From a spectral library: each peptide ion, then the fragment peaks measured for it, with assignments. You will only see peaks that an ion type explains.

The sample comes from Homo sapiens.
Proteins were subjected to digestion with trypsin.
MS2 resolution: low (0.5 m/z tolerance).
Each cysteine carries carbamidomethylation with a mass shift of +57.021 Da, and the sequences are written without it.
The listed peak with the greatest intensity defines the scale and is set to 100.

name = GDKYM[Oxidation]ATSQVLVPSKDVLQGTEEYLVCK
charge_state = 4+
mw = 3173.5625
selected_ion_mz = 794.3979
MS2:
mass=307.1, height=7 = y2
mass=519.5, height=8 = y4
mass=605.6, height=21 = b11^2+
mass=655.6, height=43 = b12^2+
mass=682.4, height=12 = y5 or b6
mass=783.4, height=16 = b7
mass=918.7, height=33 = b17^2+
mass=923.9, height=21 = b25^3+
mass=933.7, height=100 = y16^2+
mass=983.3, height=18 = y17^2+
mass=1010.5, height=16 = b27^3+
mass=1039.5, height=20 = y18^2+ or b19^2+
mass=1097.5, height=11 = b10
mass=1098.7, height=18 = y9
mass=1144.2, height=7 = y20-18^2+
mass=1210.6, height=5 = b11
mass=1226.5, height=3 = y10
mass=1309.5, height=7 = b12
mass=1310.6, height=7 = b12 isotope
Confidence: 99%

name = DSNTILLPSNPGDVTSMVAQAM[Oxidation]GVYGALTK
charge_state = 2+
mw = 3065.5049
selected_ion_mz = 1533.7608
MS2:
mass=652.4, height=29 = y6
mass=739.3, height=22 = b7-18
mass=740.3, height=35 = b7-17
mass=757.2, height=44 = b7
mass=758.0, height=8 = b7 isotope
mass=1026.4, height=8 = y10
mass=1037.3, height=7 = b10-18
mass=1155.7, height=81 = y23^2+
mass=1212.2, height=100 = y24^2+
mass=1268.6, height=43 = y25^2+
mass=1324.6, height=20 = b13 or y13
mass=1375.6, height=10 = y27^2+
mass=1432.8, height=7 = y28^2+
mass=1455.7, height=13 = y14
mass=1506.6, height=7 = b15-18
mass=1643.8, height=9 = y16
mass=1724.9, height=9 = b17-18 or y17-18
mass=1742.6, height=17 = b17 or y17
Confidence: 99%